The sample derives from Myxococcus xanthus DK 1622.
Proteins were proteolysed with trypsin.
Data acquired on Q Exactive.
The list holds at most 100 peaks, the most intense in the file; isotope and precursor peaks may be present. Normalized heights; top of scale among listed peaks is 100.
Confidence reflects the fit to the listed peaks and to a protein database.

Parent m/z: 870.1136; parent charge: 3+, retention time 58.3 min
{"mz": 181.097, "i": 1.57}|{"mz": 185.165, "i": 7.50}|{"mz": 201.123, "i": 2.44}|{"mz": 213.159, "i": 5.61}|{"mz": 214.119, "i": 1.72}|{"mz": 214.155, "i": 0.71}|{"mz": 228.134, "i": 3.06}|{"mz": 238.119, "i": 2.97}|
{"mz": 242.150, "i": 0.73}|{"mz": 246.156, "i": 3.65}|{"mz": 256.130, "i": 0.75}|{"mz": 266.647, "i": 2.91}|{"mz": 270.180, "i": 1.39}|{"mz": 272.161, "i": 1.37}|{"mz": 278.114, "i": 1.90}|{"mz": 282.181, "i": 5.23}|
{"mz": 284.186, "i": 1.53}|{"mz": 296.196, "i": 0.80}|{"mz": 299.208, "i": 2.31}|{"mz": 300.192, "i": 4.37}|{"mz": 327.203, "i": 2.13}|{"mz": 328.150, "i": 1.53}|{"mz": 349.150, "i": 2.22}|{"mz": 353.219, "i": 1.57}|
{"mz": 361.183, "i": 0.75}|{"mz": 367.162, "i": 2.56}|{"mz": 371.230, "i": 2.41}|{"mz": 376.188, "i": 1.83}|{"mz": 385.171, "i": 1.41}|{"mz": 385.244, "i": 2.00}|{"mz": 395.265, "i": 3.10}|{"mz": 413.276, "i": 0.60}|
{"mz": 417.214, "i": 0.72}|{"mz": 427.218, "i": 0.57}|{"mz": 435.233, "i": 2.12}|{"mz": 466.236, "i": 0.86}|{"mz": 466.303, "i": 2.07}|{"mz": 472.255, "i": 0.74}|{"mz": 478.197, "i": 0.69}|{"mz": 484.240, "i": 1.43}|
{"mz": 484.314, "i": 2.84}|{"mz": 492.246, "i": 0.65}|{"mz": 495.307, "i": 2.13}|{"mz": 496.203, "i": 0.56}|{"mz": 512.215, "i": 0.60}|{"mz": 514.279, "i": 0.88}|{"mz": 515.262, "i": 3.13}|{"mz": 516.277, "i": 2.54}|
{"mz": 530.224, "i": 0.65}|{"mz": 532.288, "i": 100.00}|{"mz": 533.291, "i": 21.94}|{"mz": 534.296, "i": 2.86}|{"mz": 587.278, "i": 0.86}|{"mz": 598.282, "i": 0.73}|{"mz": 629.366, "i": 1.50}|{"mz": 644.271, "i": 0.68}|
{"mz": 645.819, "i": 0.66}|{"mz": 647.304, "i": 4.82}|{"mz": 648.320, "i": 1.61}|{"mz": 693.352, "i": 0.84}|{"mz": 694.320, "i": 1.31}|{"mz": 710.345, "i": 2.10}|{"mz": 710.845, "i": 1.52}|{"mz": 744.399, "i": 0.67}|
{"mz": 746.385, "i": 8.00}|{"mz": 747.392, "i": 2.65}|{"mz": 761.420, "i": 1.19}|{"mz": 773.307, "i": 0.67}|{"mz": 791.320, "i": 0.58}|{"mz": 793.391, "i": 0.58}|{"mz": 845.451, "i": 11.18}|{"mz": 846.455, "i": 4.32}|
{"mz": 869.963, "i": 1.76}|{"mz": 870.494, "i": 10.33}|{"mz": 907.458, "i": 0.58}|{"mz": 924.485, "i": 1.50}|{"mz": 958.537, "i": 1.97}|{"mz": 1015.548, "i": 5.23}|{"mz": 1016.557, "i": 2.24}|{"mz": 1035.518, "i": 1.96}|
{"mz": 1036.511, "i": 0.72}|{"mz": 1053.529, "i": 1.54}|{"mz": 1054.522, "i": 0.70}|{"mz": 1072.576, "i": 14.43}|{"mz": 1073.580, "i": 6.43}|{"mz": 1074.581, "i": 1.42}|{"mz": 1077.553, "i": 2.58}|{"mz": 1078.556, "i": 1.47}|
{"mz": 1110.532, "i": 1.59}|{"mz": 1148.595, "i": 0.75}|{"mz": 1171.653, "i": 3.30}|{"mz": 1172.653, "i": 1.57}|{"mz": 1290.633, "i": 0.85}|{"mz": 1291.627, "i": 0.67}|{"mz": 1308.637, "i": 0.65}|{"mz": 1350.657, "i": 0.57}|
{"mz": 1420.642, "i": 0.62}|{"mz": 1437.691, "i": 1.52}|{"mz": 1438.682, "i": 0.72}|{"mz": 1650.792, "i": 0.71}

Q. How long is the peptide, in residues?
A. 24 amino acid residues.

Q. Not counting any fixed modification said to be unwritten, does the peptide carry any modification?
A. Modifications to report: none.

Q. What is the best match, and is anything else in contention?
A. VLSIAYNYEGPTEVGGLVVDPPYR, firm

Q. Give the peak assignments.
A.
532.29: y4
533.29: y4 iso1
1072.58: y10
845.45: y7
746.39: y6
185.17: a2
1073.58: y10 iso1
213.16: b2
282.18: b3-H2O
1015.55: y9
300.19: b3
846.46: y7 iso1
1171.65: y11
515.26: y4-NH3
395.27: b4-H2O
228.13: internal-GGL
238.12: internal-GPT-H2O
266.65: y4^2+
534.30: y4 iso2
484.31: b5
747.39: y6 iso1
201.12: internal-LS
1016.56: y9 iso1
349.15: internal-AYN
327.20: internal-VGGL
435.23: y3
466.30: b5-H2O
385.24: internal-LSIA
958.54: y8
1035.52: b9-H2O
278.11: internal-YN
214.12: internal-VGG
1110.53: b10
1172.65: y11 iso1
1053.53: b9
328.15: internal-PTE
1437.69: b13
629.37: b6-H2O
924.49: b8
484.24: internal-PTEVG
1074.58: y10 iso2
385.17: internal-EGPT
270.18: internal-GLV
272.16: internal-SIA
761.42: b7
514.28: y4-H2O
1290.63: b12-H2O
256.13: internal-GPT
1650.79: b16
744.40: b7-NH3
1291.63: b12-H2O iso1
1308.64: b12
1420.64: b13-NH3
413.28: b4
512.22: internal-AYNY
907.46: b8-NH3
427.22: internal-PTEV